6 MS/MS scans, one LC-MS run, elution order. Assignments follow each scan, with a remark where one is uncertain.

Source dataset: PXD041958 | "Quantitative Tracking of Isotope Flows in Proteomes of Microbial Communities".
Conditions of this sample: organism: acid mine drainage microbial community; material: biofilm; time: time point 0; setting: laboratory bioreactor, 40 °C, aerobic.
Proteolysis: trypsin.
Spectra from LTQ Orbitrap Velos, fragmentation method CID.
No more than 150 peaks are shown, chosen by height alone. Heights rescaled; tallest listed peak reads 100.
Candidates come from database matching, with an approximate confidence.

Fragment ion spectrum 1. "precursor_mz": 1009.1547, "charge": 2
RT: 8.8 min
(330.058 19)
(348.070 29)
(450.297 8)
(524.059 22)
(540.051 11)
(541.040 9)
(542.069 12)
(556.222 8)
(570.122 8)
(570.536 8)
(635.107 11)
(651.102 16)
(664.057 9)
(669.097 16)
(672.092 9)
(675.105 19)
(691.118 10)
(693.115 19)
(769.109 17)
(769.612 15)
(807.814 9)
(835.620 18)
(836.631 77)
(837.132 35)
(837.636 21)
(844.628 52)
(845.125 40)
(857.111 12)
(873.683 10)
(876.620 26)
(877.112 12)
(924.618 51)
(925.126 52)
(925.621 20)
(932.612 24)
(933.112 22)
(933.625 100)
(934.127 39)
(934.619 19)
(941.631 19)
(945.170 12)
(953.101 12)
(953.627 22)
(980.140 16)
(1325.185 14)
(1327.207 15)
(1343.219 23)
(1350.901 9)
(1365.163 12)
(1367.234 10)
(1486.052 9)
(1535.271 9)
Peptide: no reliable match
Precursor neutral mass: 2016.295 Da

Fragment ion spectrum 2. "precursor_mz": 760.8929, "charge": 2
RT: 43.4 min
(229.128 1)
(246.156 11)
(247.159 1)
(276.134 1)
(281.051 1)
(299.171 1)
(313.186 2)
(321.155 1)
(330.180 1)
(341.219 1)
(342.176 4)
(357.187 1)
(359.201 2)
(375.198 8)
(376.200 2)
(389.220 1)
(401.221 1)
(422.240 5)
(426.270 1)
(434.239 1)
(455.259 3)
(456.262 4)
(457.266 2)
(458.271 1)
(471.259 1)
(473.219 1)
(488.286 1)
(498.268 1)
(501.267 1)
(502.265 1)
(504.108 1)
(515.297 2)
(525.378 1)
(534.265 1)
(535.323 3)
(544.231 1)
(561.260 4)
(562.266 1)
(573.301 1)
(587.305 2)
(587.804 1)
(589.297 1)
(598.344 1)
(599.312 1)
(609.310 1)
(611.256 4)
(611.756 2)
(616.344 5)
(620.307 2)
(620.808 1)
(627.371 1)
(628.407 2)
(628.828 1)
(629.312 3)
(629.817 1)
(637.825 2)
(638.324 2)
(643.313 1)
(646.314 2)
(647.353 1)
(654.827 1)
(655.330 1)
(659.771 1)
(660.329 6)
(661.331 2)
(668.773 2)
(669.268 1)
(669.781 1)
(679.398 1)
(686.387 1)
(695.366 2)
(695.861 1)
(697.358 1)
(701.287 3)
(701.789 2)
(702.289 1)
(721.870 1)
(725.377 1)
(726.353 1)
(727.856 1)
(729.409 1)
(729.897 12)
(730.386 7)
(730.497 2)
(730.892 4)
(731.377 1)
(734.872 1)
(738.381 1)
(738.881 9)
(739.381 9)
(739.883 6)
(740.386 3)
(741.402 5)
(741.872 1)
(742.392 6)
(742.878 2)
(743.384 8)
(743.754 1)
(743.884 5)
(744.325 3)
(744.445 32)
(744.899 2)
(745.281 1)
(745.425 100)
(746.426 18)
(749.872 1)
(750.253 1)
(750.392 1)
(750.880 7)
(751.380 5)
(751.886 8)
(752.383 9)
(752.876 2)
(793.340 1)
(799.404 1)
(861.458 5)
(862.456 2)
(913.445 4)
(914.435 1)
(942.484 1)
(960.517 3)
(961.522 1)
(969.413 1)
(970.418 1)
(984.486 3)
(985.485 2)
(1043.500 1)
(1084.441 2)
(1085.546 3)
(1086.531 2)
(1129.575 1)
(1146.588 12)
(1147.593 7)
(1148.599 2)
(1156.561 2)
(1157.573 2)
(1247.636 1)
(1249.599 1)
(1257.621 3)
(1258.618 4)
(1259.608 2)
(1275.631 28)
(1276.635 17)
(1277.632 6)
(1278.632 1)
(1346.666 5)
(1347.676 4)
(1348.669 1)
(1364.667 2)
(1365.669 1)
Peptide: VFTATANRVGEEAR [98%]
Modifications: none | Formula: C64H105N21O22 | Matched intensity: 33% | Precursor neutral mass: 1519.771 Da
Explained peaks: y2 +AR (246.156), y3 +E (375.198), y5 +GE (561.260), y6 +V (660.329), y11²⁺ (587.305), y12²⁺ +T (637.825), b8 (861.458), b9 +V (960.517), b11 +GE (1146.588), b12 +E (1275.631), b13 +A (1346.666), y2-NH3 (229.128), y3-H2O (357.187), y5-NH3 (544.231), y7-NH3 (799.404), y8-NH3 (913.445), y9-NH3 (984.486), y11-NH3 (1156.561), b3-H2O (330.180), b4-H2O (401.221), b6-H2O (573.301), b12-H2O (1257.621), b12-H2O²⁺ (629.312), a12 (1247.636), precursor-H2O²⁺ (751.886), precursor-NH3²⁺ (752.383), y2 isotope (247.159), y3 isotope (376.200), y5 isotope (562.266), y11²⁺ isotope (587.804), b12-H2O²⁺ isotope (629.817), y12²⁺ isotope (638.324), y6 isotope (661.331), b8 isotope (862.456), b9 isotope (961.522), y9-NH3 isotope (985.485), b11 isotope (1147.593), b11 2nd isotope (1148.599), y11-NH3 isotope (1157.573), b12-H2O isotope (1258.618), b12 isotope (1276.635), b12 2nd isotope (1277.632), b12 3rd isotope (1278.632), b13 isotope (1347.676), b13 2nd isotope (1348.669)

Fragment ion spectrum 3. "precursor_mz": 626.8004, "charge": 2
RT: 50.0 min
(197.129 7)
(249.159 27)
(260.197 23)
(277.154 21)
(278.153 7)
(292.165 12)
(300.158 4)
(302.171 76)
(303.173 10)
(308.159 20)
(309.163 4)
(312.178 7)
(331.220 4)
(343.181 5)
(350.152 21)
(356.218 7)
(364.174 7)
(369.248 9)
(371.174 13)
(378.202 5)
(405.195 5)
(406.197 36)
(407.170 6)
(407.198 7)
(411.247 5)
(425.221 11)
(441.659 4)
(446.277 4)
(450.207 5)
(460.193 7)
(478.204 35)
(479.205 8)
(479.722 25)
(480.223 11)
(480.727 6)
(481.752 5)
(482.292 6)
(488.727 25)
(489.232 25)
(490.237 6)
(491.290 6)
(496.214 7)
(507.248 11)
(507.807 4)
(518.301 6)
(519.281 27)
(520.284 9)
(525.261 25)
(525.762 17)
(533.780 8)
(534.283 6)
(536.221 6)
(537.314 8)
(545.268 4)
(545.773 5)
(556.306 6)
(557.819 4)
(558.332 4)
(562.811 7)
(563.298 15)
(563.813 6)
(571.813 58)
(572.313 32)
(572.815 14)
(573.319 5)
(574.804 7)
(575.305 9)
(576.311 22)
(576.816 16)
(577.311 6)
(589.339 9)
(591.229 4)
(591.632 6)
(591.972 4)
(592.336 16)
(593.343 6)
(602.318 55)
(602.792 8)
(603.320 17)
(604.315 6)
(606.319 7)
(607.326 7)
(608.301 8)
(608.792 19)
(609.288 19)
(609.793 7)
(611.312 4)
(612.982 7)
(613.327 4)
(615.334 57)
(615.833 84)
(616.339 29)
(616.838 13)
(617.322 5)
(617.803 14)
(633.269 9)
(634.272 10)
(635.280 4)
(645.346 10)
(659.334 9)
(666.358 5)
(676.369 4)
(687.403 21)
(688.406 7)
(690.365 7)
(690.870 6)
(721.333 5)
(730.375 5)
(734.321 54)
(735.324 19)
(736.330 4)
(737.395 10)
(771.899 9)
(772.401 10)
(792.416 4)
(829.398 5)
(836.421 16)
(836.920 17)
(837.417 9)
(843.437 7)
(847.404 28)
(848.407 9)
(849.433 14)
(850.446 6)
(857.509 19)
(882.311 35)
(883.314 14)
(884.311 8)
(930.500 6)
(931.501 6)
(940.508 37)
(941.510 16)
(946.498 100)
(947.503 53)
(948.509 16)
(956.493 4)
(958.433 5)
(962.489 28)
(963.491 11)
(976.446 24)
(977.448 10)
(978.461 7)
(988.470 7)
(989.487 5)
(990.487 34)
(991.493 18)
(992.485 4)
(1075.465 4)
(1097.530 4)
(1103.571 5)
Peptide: YLELTPGDHAH [98%]
Modifications: none | Formula: C56H81N15O18 | Matched intensity: 26% | Precursor neutral mass: 1251.586 Da
Explained peaks: y3 +HAH (364.174), y5 +GD (536.221), y6 +P (633.269), y7 +T (734.321), y8 +L (847.404), y9 +E (976.446), y9²⁺ (488.727), y10²⁺ +L (545.268), b2 +YL (277.154), b3 +E (406.197), b4 +L (519.281), b10 (1097.530), y8-H2O (829.398), y9-H2O (958.433), y9-H2O²⁺ (479.722), b5-H2O (602.318), a2 (249.159), a3 (378.202), int. LEL (356.218), int. PGDH (407.170), int. PGDHA (478.204), b3 isotope (407.198), int. PGDHA isotope (479.205), y9-H2O²⁺ isotope (480.223), y9-H2O²⁺ 2nd isotope (480.727), y9²⁺ isotope (489.232), b4 isotope (520.284), y10²⁺ isotope (545.773), b5-H2O isotope (603.320), y7 isotope (735.324), y7 2nd isotope (736.330), y8 isotope (848.407), y9 isotope (977.448)

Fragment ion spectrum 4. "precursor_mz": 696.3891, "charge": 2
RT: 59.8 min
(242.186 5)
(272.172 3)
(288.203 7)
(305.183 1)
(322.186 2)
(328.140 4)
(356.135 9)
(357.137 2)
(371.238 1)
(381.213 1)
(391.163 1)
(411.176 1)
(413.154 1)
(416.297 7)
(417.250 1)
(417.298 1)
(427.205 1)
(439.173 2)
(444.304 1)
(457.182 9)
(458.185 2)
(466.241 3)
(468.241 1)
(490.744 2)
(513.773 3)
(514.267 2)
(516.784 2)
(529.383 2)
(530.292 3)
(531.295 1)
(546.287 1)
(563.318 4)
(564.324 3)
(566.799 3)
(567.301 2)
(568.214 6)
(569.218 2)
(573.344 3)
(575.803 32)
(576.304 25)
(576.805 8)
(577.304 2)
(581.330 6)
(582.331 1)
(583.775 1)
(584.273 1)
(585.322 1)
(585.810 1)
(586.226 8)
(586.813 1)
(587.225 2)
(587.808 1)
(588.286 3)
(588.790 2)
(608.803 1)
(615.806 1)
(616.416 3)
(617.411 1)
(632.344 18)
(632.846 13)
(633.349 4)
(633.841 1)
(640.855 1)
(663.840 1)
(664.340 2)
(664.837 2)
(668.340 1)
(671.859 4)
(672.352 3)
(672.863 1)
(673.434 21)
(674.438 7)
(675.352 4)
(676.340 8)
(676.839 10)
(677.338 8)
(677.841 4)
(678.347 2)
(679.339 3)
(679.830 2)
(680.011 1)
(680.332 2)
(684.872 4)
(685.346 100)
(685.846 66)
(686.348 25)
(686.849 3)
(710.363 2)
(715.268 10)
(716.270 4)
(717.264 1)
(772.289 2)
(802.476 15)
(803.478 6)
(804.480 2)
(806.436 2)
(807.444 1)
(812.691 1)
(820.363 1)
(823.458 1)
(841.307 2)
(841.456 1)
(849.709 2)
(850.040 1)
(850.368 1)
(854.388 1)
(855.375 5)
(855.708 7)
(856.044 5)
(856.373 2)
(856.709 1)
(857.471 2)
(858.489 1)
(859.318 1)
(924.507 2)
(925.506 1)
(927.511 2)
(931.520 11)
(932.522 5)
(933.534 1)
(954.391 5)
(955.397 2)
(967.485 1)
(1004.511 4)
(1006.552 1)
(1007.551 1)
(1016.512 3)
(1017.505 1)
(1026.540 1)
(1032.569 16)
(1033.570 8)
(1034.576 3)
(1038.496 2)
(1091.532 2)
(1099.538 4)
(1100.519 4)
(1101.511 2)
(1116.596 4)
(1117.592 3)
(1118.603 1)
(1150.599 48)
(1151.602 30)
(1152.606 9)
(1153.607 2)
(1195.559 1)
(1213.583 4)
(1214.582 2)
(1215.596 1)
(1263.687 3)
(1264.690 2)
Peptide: KIPETIEIYSAK [75%]
Precursor neutral mass: 1390.764 Da
Explained peaks: y3 +SAK (305.183), y4 +Y (468.241), y5 +I (581.330), y6 +E (710.363), y7 +I (823.458), y8 +T (924.507), y10 +PE (1150.599), y10²⁺ (575.803), y11 +I (1263.687), y11²⁺ (632.344), b2 +KI (242.186), y5-H2O (563.318), y7-NH3 (806.436), y10-H2O²⁺ (566.799), y5-H2O isotope (564.324), y10-H2O²⁺ isotope (567.301), y10²⁺ isotope (576.304), y10²⁺ 2nd isotope (576.805), y10²⁺ 3rd isotope (577.304), y5 isotope (582.331), y11²⁺ isotope (632.846), y11²⁺ 2nd isotope (633.349), y7-NH3 isotope (807.444), y8 isotope (925.506), y10 isotope (1151.602), y10 2nd isotope (1152.606), y10 3rd isotope (1153.607), y11 isotope (1264.690)

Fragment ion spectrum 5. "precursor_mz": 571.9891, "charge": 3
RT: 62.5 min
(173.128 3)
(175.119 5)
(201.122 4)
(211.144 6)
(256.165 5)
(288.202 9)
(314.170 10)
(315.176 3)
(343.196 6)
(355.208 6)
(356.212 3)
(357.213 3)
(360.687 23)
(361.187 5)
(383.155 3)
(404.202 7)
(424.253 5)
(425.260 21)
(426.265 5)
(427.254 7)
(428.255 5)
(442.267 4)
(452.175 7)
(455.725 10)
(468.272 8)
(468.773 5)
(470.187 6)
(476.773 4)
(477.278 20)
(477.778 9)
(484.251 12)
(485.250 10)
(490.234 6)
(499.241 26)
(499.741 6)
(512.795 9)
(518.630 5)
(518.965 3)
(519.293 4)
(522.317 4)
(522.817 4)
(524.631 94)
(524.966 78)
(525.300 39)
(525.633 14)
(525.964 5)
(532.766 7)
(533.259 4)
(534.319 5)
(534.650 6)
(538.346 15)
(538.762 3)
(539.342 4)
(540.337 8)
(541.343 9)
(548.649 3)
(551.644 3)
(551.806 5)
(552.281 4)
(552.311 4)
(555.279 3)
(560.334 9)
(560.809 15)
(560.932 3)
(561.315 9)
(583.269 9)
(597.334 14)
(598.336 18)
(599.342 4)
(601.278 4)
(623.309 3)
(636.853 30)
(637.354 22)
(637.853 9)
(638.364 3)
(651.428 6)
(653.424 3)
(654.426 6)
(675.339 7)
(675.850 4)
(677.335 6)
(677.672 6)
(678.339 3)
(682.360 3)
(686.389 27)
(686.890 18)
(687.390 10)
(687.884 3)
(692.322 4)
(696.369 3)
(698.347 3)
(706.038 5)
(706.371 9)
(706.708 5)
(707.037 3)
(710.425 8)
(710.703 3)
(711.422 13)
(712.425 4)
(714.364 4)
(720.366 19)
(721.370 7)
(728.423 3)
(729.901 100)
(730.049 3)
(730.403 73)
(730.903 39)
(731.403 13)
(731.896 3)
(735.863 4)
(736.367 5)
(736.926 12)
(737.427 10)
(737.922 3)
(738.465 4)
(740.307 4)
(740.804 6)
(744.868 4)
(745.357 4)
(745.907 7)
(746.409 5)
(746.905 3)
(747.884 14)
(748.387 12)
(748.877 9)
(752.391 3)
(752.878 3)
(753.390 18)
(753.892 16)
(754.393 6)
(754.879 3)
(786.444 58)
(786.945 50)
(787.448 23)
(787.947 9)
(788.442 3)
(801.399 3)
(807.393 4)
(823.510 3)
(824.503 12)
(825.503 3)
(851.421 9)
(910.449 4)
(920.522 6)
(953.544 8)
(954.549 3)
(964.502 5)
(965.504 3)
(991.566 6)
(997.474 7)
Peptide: AAISVNDAGLKPVMVTK [65%]
Precursor neutral mass: 1712.945 Da
Explained peaks: y10²⁺ (522.317), y12²⁺ +ND (636.853), y13²⁺ +V (686.389), y14²⁺ +S (729.901), y15²⁺ +I (786.444), y15³⁺ (524.631), b3 +AAI (256.165), b4 +S (343.196), b5 +V (442.267), b5-H2O (424.253), b12-NH3²⁺ (560.809), b14-NH3²⁺ (675.850), y10²⁺ isotope (522.817), y15³⁺ isotope (524.966), y15³⁺ 2nd isotope (525.300), y15³⁺ 3rd isotope (525.633), b12-NH3²⁺ isotope (561.315), y12²⁺ isotope (637.354), y12²⁺ 2nd isotope (637.853), y13²⁺ isotope (686.890), y13²⁺ 2nd isotope (687.390), y14²⁺ isotope (730.403), y14²⁺ 2nd isotope (730.903), y14²⁺ 3rd isotope (731.403), y15²⁺ isotope (786.945), y15²⁺ 2nd isotope (787.448), y15²⁺ 3rd isotope (787.947)

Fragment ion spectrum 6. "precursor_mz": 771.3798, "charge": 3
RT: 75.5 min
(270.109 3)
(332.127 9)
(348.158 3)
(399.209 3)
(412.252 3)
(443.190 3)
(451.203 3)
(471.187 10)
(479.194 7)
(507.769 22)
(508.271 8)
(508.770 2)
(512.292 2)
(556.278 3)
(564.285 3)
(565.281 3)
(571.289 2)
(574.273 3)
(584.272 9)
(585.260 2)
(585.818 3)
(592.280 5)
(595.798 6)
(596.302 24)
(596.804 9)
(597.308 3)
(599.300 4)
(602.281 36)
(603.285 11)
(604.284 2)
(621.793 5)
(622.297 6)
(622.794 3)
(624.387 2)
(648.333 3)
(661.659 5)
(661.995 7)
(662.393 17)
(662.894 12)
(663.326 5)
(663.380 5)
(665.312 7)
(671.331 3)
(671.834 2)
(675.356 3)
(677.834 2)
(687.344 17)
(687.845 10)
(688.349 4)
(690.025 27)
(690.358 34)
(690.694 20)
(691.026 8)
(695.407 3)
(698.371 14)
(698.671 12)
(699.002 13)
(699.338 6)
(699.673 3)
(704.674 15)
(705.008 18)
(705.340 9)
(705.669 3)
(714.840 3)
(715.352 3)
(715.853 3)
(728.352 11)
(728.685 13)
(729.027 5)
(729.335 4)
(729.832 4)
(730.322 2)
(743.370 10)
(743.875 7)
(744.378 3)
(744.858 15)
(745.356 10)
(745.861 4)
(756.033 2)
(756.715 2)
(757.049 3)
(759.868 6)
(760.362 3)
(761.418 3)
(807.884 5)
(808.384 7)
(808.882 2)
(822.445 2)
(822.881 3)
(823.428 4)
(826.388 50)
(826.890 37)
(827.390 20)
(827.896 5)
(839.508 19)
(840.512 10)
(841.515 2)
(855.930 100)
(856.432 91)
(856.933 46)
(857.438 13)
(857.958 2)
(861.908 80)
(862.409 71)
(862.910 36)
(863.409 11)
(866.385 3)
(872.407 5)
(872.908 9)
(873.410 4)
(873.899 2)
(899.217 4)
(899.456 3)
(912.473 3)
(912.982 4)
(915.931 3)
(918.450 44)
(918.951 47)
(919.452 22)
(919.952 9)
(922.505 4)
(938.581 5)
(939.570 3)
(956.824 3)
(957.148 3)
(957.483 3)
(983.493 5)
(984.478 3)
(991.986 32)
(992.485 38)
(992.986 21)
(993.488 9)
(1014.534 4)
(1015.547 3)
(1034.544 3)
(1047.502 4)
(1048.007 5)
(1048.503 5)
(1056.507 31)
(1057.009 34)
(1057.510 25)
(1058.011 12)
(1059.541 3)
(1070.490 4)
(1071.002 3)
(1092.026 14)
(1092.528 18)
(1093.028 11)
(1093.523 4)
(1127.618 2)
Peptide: no confident match
Precursor neutral mass: 2311.118 Da